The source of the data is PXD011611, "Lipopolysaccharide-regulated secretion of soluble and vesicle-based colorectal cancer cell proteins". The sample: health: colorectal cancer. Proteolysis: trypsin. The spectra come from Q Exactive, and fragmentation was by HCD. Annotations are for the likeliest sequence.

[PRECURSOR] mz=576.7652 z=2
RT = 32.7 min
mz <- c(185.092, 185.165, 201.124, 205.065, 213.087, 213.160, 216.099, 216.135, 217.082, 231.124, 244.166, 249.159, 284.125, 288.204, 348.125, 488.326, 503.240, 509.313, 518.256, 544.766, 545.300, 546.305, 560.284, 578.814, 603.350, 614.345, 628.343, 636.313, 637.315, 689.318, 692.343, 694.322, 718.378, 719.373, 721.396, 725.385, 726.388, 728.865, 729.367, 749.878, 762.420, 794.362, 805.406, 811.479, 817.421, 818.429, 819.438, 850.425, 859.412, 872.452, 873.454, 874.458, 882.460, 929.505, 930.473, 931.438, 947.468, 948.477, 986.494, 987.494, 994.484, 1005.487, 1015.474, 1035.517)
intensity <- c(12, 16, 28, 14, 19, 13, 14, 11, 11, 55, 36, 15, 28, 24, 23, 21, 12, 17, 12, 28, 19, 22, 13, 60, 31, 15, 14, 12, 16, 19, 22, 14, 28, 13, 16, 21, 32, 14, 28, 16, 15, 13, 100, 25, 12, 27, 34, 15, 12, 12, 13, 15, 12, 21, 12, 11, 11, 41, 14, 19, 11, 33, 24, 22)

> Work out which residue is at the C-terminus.
That is arginine (R).

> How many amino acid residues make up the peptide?
10 residues.

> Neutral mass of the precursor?
The expression (m/z − 1.00728) × 2 evaluates to 1151.516 Da.

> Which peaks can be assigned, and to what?
m/z 205.065: b2
m/z 284.125: b3-CH4SO
m/z 288.204: y2
m/z 348.125: b3
m/z 488.326: y4
m/z 503.240: y9 2+
m/z 544.766: prec-CH4SO 2+
m/z 603.350: y5
m/z 718.378: y6
m/z 805.406: y7
m/z 931.438: y8-NH3
m/z 948.477: y8
m/z 1005.487: y9

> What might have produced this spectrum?
M[Oxidation]GE[Methyl]SDDSILR (confidence 90%)

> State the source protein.
Small ribosomal subunit protein eS21 (RPS21, P63220), residues 62 to 71.

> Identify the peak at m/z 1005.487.
The annotation at m/z 1005.487 is y9, which stands for the last 9 residues (GESDDSILR), charge 1+.

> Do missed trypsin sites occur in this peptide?
None were missed.

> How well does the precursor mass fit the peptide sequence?
By calculation the m/z is 576.7637, which means an error of +2.6 ppm.